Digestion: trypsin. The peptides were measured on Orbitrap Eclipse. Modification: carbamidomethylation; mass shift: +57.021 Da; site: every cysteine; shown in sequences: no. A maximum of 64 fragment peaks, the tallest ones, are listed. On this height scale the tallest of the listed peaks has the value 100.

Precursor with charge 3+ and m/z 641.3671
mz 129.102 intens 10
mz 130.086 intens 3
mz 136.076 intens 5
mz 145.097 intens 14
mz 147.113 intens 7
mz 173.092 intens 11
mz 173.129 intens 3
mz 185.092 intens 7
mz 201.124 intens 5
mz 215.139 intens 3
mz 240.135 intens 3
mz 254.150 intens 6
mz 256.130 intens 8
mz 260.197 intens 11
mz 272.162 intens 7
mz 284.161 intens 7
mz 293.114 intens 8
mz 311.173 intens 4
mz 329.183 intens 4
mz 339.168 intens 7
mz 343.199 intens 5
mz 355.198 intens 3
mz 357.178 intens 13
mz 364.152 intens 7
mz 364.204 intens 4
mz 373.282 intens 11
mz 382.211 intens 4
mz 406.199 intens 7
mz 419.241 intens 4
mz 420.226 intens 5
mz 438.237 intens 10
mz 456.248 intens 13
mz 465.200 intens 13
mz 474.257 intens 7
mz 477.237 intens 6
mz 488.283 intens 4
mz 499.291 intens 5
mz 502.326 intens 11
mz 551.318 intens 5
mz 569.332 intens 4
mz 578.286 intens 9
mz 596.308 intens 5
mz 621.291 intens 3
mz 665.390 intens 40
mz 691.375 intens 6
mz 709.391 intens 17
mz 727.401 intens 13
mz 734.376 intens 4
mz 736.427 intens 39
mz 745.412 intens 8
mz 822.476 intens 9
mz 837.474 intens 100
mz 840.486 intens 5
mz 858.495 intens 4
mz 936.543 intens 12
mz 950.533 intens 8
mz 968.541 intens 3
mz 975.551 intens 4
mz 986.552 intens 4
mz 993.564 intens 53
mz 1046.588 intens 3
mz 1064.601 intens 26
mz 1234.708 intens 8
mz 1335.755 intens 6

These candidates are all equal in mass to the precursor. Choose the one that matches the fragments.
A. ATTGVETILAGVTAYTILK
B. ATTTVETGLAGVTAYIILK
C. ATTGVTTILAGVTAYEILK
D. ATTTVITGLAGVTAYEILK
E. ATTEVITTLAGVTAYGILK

D (ATTTVITGLAGVTAYEILK).

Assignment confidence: 99%
Assigned peaks:
129.10 → y1-H2O
130.09 → y1-NH3
136.08 → Y immonium
145.10 → a2
147.11 → y1
173.09 → b2
173.13 → internal TV-CO
201.12 → internal TV
215.14 → internal IT
254.15 → internal ITG-H2O
256.13 → b3-H2O
260.20 → y2
272.16 → internal ITG
293.11 → internal YE
329.18 → internal AGVT
343.20 → internal TGLA
357.18 → b4-H2O
364.15 → internal AYE
373.28 → y3
406.20 → internal YEI
419.24 → y7²⁺
456.25 → b5-H2O
465.20 → internal TAYE
474.26 → b5
477.24 → internal AYEI
488.28 → y9-H2O²⁺
502.33 → y4
569.33 → b6-H2O
665.39 → y5
727.40 → b8-H2O
736.43 → y6
745.41 → b8
837.47 → y7
840.49 → b9-H2O
858.50 → b9
936.54 → y8
968.54 → b11-H2O
975.55 → y9-H2O
986.55 → b11
993.56 → y9
1046.59 → y10-H2O
1064.60 → y10
1234.71 → y12
1335.76 → y13